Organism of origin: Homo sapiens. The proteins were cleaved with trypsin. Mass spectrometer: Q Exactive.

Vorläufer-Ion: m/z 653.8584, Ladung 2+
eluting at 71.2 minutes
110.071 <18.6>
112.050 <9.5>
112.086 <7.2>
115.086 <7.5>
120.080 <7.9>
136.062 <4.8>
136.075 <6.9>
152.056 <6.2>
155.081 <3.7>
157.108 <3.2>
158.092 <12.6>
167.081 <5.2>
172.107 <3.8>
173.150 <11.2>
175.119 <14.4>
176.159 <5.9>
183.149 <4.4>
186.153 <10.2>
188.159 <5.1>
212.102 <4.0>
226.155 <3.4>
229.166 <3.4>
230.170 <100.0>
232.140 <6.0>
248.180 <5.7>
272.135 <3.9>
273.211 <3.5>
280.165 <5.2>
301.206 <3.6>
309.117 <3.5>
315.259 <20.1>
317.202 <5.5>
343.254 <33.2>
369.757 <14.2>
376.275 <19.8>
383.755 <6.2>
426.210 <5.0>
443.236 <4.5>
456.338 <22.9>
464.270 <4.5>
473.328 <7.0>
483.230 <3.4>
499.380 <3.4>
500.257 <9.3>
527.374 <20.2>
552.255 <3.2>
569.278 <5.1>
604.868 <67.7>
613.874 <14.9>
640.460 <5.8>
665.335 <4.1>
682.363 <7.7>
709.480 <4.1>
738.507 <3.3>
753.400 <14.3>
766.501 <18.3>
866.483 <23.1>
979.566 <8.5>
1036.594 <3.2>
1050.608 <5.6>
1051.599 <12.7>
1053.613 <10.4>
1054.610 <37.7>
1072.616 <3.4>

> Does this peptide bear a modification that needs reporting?
Yes, it has a TMT 6/10/11-plex tag on the N-terminus and phosphorylation on S5.

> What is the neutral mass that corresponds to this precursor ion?
Taking the proton mass 1.00728 off the m/z and then multiplying by 2 gives 1305.702 Da.

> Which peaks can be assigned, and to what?
175.119: y1, 232.140: y2, 443.236: y5, 500.257: y6, 343.254: b1, 456.338: b2, 527.374: b3, 640.460: b4, 157.108: y1-H2O, 158.092: y1-NH3, 272.135: y3-NH3, 426.210: y5-NH3, 483.230: y6-NH3, 569.278: y7-H3PO4, 682.363: y8-H3PO4, 753.400: y9-H3PO4, 866.483: y10-H3PO4, 709.480: b5-H3PO4, 766.501: b6-H3PO4, 315.259: a1, 499.380: a3, 604.868: parent-H3PO4^2+, 155.081: internal GP, 212.102: internal GPG, 112.086: immonium R-NH3, 230.170: tag ion

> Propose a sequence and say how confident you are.
(tmt)-LLALS(ph)GPGGGR (near certain, 99%)

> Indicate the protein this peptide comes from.
Pinin (PNN, Q9H307), residues 44 to 54.

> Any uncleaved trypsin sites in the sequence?
Count: 0.

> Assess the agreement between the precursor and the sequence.
Theoretical m/z 653.8577; mass error +1.0 ppm.